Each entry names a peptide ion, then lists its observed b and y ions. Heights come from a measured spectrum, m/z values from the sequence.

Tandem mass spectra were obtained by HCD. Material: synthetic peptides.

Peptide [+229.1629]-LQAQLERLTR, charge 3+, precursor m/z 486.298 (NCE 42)
175.119 73 y1
273.180 21 y4++
276.167 19 y2
337.701 3 y5++
343.254 56 b1
389.251 32 y3
394.243 3 y6++
458.272 4 y7++
471.313 100 b2
493.791 10 y8++
534.822 15 b7++
542.350 49 b3
545.352 5 y4
557.820 19 y9++
641.888 8 b9++
670.409 36 b4
674.394 2 y5
783.493 5 b5
912.535 5 b6
986.574 2 y8

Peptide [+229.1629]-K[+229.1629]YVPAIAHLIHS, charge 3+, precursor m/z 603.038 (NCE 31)
243.109 81 y2
294.218 4 b1++
356.193 14 y3
375.749 17 b2++
425.284 57 b3++
469.277 4 y4
479.777 4 y9++
509.328 11 b5++
565.871 20 b6++
601.389 100 b7++
606.336 3 y5
669.919 82 b8++
677.373 2 y6
726.461 52 b9++
750.491 2 b2
783.003 30 b10++
790.457 1 y7
849.560 6 b3
861.494 2 y8
958.547 13 y9
1017.650 2 b5
1130.734 3 b6
1201.771 15 b7

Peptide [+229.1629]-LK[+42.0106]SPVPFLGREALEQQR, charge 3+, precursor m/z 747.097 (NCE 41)
175.119 60 y1
257.184 13 b2++
300.700 16 b3++
303.178 7 y2
343.254 36 b1
349.226 4 b4++
398.760 2 b5++
431.236 31 y3
447.287 3 b6++
513.360 47 b2
543.786 4 y9++
560.279 7 y4
600.392 100 b3
673.363 9 y5
683.924 7 b10++
697.445 3 b4
722.389 15 y12++
744.400 20 y6
748.445 4 b11++
783.964 5 b12++
796.513 42 b5
820.449 16 y14++
840.506 5 b13++
863.965 18 y15++
873.442 18 y7
905.027 10 b14++
949.018 18 y16++
969.057 4 b15++
1033.086 6 b16++
1040.634 7 b7

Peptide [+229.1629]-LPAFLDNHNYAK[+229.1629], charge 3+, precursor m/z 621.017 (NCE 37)
343.254 97 b1
376.276 96 y1
431.243 17 y5++
440.307 3 b2
447.313 76 y2
488.264 6 y6++
511.344 35 b3
569.316 22 b8++
602.320 11 y8++
610.376 87 y3
626.338 20 b9++
658.413 50 b4
724.419 100 y4
759.899 11 y11++
771.497 16 b5
861.478 9 y5
886.524 51 b6
975.521 4 y6
1000.567 52 b7

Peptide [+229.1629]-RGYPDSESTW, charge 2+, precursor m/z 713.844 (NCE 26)
205.097 26 y1
306.145 24 y2
386.271 5 b1
393.177 4 y3
409.722 100 b5++
443.293 3 b2
453.238 4 b6++
517.759 30 b7++
561.275 31 b8++
606.356 16 b3
609.251 7 y5
611.799 69 b9++
818.436 32 b5
821.331 10 y7
905.468 4 b6
1034.510 18 b7
1121.542 21 b8
1222.590 20 b9

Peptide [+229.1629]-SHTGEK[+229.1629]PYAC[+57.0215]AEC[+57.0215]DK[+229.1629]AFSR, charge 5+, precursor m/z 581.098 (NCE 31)
175.119 24 y1
227.634 16 b2++
278.158 12 b3++
306.669 8 b4++
317.202 4 b1
366.882 72 b6+++
371.190 16 b5++
399.233 20 b7+++
419.261 28 y5++
453.587 32 b8+++
454.261 32 b2
476.774 12 y6++
477.266 28 b9+++
530.610 12 b10+++
549.819 100 b6++
554.289 24 b11+++
556.790 52 y7++
597.303 8 b12+++
601.950 36 y13+++
621.311 56 y8++
656.829 72 y9++
679.877 16 b8++
715.396 28 b9++
721.036 20 y14+++
736.845 84 y10++
764.050 12 y15+++
772.363 64 y11++
783.057 44 y16+++
795.411 8 b10++
816.740 16 y17+++
853.895 32 y12++
902.421 52 y13++